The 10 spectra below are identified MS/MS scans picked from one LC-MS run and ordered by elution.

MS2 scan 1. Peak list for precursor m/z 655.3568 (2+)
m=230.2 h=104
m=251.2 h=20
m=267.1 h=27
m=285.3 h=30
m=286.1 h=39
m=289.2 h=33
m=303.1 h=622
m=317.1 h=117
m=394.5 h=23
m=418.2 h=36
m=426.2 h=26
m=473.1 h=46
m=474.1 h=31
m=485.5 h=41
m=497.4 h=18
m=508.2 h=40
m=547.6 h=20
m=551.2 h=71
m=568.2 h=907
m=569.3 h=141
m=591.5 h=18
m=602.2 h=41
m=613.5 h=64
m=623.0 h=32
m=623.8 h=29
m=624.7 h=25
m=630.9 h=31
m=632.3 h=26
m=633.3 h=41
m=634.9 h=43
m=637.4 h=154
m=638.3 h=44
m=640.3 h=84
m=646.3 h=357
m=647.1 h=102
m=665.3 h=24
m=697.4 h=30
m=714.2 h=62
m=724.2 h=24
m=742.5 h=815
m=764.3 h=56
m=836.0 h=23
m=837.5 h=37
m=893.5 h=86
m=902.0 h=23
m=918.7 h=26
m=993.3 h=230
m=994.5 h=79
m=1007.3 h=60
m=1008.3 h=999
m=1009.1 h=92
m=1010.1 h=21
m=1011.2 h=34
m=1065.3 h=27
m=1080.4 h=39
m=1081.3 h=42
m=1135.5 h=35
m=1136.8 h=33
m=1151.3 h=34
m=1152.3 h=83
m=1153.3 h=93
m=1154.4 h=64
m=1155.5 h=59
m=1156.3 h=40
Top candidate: [+229.1629]-SPAQEPPQAR
How sure: 95%
Not ruled out: none
Error: +0.1 ppm
Bonds covered: 4 of 9
Fragment annotation: 289.2 a1; 317.1 b1; 551.2 y5-NH3; 568.2 y5; 569.3 y5 iso1; 613.5 b4; 646.3 parent-H2O^2; 697.4 y6; 724.2 b5-H2O; 742.5 b5; 993.3 y9; 1135.5 b9

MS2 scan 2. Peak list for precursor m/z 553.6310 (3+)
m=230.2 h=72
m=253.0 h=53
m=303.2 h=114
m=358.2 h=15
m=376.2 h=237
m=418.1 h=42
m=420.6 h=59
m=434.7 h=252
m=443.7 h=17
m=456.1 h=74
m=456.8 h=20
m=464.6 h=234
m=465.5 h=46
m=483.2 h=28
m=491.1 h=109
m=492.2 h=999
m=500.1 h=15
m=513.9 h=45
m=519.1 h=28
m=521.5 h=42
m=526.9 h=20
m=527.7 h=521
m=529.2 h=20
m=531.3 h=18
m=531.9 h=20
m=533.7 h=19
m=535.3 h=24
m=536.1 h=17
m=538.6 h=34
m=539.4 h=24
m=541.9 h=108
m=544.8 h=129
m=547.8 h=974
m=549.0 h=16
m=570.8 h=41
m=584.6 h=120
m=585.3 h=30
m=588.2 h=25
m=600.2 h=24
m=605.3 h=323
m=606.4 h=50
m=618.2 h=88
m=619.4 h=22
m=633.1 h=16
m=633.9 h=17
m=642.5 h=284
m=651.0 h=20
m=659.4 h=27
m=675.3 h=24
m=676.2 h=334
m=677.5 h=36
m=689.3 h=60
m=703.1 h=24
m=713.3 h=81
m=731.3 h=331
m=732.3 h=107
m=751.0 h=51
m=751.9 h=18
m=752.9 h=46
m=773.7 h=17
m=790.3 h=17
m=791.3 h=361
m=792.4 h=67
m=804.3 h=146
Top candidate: [+229.1629]-EATSLHDANDK[+229.1629]
How sure: 99%
Not ruled out: none
Error: +2.1 ppm
Bonds covered: 7 of 10
Fragment annotation: 303.2 y3^2; 376.2 y1; 434.7 b6^2; 464.6 y6^2; 491.1 y2; 492.2 b7^2; 527.7 b8^2; 547.8 parent-H2O^3; 584.6 b9^2; 588.2 y3-NH3; 600.2 b4-H2O; 605.3 y3; 606.4 y3 iso1; 618.2 b4; 642.5 b10^2; 676.2 y4; 713.3 b5-H2O; 731.3 b5; 732.3 b5 iso1; 791.3 y5; 792.4 y5 iso1

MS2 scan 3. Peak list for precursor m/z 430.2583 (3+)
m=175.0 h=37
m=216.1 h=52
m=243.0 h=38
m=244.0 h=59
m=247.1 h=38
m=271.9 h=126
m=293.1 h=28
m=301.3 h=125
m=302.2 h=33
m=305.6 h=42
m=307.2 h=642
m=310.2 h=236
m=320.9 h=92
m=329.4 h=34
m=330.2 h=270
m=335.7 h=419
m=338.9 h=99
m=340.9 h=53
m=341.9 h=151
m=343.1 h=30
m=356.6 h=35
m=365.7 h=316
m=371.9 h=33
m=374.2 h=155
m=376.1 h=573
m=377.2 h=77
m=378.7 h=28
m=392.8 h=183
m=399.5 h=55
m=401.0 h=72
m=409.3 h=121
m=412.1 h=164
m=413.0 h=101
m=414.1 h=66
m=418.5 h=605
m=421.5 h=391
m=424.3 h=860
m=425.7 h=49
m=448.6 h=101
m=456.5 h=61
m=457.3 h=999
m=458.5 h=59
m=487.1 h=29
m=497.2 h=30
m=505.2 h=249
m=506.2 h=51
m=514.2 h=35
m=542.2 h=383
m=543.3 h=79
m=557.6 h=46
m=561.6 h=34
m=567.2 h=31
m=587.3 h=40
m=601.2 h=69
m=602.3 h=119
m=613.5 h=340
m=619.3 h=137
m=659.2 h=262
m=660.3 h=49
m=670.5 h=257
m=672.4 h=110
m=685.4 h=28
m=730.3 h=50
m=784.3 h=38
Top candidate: [+229.1629]-LAQAGNEK[+229.1629]
How sure: 99%
Not ruled out: none
Error: -1.7 ppm
Bonds covered: 5 of 7
Fragment annotation: 307.2 b4^2; 310.2 y3^2; 335.7 b5^2; 338.9 y4^2; 374.2 y5^2; 376.1 y1; 377.2 y1 iso1; 392.8 b6^2; 424.3 parent-H2O^3; 457.3 b7^2; 505.2 y2; 506.2 y2 iso1; 514.2 a3; 542.2 b3; 543.3 b3 iso1; 601.2 y3-H2O; 602.3 y3-NH3; 613.5 b4; 619.3 y3; 659.2 y4-NH3; 660.3 y4-NH3 iso1; 670.5 b5; 784.3 b6

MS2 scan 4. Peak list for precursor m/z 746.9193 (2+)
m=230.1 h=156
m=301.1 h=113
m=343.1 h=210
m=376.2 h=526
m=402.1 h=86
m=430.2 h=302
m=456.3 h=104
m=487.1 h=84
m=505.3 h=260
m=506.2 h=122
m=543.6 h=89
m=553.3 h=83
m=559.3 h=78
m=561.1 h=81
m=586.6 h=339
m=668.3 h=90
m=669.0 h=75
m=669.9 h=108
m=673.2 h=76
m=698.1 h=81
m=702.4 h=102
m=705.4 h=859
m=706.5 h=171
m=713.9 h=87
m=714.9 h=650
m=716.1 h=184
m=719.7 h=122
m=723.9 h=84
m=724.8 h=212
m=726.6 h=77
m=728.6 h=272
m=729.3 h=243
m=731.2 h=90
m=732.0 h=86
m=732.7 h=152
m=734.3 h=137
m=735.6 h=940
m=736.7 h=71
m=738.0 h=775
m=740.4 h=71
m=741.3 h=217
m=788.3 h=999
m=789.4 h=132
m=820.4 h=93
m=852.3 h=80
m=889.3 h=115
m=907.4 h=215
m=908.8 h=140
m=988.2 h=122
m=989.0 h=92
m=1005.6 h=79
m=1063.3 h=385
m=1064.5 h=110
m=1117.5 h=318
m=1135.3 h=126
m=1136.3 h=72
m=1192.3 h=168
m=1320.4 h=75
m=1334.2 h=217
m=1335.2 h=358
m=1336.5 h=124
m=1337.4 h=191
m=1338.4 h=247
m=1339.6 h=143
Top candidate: [+229.1629]-AEGVSDTVEK[+229.1629]
How sure: 99%
Not ruled out: none
Error: +3.6 ppm
Bonds covered: 9 of 9
Fragment annotation: 301.1 b1; 376.2 y1; 402.1 a2; 430.2 b2; 487.1 b3; 505.3 y2; 673.2 b5; 705.4 y4; 706.5 y4 iso1; 738.0 parent-H2O^2; 788.3 b6; 789.4 b6 iso1; 820.4 y5; 889.3 b7; 907.4 y6; 1117.5 b9

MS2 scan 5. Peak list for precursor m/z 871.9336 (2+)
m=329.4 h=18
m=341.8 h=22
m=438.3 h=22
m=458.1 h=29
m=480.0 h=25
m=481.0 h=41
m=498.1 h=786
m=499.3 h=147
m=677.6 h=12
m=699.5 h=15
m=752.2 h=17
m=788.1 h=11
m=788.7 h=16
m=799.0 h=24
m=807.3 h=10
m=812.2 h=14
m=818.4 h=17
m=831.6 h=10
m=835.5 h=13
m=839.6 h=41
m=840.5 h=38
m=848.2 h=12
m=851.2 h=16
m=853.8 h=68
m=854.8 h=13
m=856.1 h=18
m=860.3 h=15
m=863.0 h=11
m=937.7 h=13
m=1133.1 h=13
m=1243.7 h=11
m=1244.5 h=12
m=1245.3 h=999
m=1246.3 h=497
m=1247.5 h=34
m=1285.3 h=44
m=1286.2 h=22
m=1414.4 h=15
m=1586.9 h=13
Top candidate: [+229.1629]-VEPSGITC[+57.0215]GDPPER
How sure: 90%
Not ruled out: none
Error: +1.1 ppm
Bonds covered: 2 of 13
Fragment annotation: 458.1 b2; 480.0 y4-H2O; 481.0 y4-NH3; 498.1 y4; 1245.3 b10; 1246.3 b10 iso1; 1285.3 y12; 1286.2 y12 iso1

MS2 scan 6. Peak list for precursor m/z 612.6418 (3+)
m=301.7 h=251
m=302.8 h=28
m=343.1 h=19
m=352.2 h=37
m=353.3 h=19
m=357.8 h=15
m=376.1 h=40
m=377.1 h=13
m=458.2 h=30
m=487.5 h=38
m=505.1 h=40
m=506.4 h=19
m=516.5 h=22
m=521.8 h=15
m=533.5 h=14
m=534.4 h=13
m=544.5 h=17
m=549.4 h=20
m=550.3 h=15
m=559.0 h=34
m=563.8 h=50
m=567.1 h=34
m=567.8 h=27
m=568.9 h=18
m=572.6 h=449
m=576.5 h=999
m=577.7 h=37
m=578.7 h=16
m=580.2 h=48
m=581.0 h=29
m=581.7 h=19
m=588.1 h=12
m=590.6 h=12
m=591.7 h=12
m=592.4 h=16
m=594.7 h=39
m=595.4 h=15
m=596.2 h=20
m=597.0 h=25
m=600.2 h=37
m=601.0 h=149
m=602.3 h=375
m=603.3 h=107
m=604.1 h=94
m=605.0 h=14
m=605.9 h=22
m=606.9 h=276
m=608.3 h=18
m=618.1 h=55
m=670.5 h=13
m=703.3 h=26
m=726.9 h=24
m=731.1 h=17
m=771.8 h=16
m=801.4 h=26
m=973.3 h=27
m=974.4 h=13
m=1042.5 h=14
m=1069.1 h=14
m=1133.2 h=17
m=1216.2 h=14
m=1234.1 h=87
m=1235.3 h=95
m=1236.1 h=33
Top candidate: [+229.1629]-LDPDTSDC[+57.0215]TPEK[+229.1629]
How sure: 99%
Not ruled out: none
Error: +0.6 ppm
Bonds covered: 6 of 11
Fragment annotation: 301.7 y3^2; 352.2 y4^2; 376.1 y1; 377.1 y1 iso1; 458.2 b2; 505.1 y2; 567.1 b8^2; 602.3 y3; 603.3 y3 iso1; 606.9 parent-H2O^3; 703.3 y4; 973.3 b7; 974.4 b7 iso1; 1234.1 b9

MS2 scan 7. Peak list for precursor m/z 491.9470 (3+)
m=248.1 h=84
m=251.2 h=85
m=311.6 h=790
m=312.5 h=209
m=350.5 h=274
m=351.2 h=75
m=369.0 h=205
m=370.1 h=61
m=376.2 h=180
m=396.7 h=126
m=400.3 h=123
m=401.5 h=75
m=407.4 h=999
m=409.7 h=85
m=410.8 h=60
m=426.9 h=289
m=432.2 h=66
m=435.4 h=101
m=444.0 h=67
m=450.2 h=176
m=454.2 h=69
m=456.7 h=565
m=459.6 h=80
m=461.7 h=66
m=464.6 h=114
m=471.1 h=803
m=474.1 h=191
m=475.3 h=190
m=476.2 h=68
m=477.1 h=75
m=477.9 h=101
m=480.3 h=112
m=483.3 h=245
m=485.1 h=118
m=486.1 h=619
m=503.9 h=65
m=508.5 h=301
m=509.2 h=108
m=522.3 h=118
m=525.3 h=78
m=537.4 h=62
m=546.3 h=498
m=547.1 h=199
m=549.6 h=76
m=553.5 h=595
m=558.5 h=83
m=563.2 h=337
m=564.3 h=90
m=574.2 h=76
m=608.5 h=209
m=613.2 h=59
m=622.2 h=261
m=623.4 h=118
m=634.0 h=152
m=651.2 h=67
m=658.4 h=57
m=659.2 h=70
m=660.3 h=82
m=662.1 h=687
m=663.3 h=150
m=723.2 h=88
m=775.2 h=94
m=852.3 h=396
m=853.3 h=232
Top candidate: [+229.1629]-GIPPEEPGVPPR
How sure: 90%
Not ruled out: none
Error: +0.1 ppm
Bonds covered: 5 of 11
Fragment annotation: 311.6 y6^2; 369.0 y3; 370.1 y3 iso1; 376.2 y7^2; 400.3 b2; 426.9 b6^2; 450.2 y4-H2O; 486.1 parent-H2O^3; 525.3 y5; 553.5 b9^2; 622.2 y6; 723.2 b5; 852.3 b6; 853.3 b6 iso1

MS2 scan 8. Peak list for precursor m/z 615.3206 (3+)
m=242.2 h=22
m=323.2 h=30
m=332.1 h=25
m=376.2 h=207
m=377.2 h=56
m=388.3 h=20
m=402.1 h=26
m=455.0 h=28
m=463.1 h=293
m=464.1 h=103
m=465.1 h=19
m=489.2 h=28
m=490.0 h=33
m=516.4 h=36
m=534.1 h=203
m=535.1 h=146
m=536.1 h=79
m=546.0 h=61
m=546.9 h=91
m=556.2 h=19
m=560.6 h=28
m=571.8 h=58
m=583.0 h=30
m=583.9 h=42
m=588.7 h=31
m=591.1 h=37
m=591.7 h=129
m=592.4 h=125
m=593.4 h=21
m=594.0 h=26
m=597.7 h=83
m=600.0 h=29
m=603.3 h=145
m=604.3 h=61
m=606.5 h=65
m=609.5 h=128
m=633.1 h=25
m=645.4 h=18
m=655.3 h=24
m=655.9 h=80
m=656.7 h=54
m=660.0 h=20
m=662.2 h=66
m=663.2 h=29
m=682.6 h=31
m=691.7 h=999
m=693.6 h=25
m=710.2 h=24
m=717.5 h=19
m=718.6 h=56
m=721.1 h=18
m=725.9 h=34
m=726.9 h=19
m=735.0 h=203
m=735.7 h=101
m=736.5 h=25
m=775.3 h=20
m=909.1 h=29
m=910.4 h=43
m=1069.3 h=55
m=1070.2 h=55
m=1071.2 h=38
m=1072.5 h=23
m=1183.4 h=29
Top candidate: [+229.1629]-EYNC[+57.0215]LC[+57.0215]LQASK[+229.1629]
How sure: 99%
Not ruled out: none
Error: +1.4 ppm
Bonds covered: 6 of 10
Fragment annotation: 376.2 y1; 377.2 y1 iso1; 463.1 y2; 464.1 y2 iso1; 534.1 y3; 591.7 b7^2; 609.5 parent-H2O^3; 655.9 b8^2; 662.2 y4; 663.2 y4 iso1; 691.7 b9^2; 735.0 b10^2; 775.3 y5; 909.1 b5; 1069.3 b6

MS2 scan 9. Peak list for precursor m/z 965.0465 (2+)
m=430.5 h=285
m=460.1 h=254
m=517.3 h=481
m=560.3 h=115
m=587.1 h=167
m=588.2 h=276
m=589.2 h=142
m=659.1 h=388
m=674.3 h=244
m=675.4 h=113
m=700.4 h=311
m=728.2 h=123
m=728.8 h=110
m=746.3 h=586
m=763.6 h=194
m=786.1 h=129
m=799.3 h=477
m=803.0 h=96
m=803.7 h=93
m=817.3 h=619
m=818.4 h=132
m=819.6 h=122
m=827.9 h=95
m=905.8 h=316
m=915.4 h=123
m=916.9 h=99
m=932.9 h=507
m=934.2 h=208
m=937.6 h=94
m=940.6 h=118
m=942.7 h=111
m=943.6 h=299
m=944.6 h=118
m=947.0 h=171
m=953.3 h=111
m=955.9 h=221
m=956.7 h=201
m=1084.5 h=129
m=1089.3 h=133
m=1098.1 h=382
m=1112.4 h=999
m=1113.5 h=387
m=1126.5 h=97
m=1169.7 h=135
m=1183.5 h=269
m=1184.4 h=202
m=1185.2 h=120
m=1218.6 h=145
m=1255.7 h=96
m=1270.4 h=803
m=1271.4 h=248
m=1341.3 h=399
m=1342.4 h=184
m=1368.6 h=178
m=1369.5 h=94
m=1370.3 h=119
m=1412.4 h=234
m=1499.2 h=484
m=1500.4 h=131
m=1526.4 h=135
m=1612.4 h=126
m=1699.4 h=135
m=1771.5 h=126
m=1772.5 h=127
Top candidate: [+229.1629]-SLSAASAPLVETSTPLR
How sure: 99%
Not ruled out: none
Error: +0.2 ppm
Bonds covered: 7 of 16
Fragment annotation: 517.3 b3; 560.3 a4; 588.2 b4; 589.2 b4 iso1; 659.1 b5; 674.3 y6; 675.4 y6 iso1; 728.2 b6-H2O; 746.3 b6; 799.3 b7-H2O; 803.0 y7; 817.3 b7; 818.4 b7 iso1; 955.9 parent-H2O^2; 1112.4 y10; 1113.5 y10 iso1; 1126.5 b10; 1183.5 y11; 1184.4 y11 iso1; 1255.7 b11; 1270.4 y12; 1271.4 y12 iso1; 1341.3 y13; 1342.4 y13 iso1

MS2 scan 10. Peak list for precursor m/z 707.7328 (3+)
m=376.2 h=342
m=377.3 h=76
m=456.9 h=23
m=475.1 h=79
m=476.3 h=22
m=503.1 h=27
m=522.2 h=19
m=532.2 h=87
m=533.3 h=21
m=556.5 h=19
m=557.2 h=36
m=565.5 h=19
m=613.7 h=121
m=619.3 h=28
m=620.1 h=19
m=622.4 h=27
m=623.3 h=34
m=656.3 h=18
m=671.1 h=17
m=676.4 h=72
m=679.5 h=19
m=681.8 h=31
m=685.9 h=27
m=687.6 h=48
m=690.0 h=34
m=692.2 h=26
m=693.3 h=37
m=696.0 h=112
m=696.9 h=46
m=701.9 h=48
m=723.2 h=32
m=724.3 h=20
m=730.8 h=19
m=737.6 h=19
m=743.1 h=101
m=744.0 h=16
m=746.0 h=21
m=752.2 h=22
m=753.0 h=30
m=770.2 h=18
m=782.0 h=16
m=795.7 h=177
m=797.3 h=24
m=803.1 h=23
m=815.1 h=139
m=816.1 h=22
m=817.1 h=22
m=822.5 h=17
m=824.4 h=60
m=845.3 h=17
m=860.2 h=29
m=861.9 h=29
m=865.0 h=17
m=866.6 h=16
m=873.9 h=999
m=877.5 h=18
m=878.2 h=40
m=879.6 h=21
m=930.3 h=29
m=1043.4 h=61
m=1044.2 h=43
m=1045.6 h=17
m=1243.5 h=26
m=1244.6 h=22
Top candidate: [+229.1629]-GDNTISLISIDSGSGVK[+229.1629]
How sure: 99%
Not ruled out: none
Error: +1.7 ppm
Bonds covered: 10 of 16
Fragment annotation: 376.2 y1; 377.3 y1 iso1; 475.1 y2; 476.3 y2 iso1; 532.2 y3; 533.3 y3 iso1; 613.7 b10-H2O^2 or b10-NH3^2; 619.3 y4; 622.4 b10^2; 676.4 y5; 696.0 y12^2; 743.1 b13-H2O^2; 753.0 y13^2; 795.7 b14^2; 815.1 b15-H2O^2; 873.9 b16^2; 878.2 y7; 930.3 b7; 1043.4 b8; 1243.5 b10; 1244.6 b10 iso1

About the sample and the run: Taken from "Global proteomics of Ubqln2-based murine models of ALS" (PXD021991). Species in the dataset: Homo sapiens and Mus musculus. Sample details: material: hippocampus; tmt channels: Ubqln2 knockout and wild type littermates mixed; method: TMT10-plex SPS-MS3, Orbitrap Fusion; fraction: 7. The proteins had been digested by trypsin. Tandem mass spectra were obtained by CID. Fragment m/z values are accurate only to about 0.5.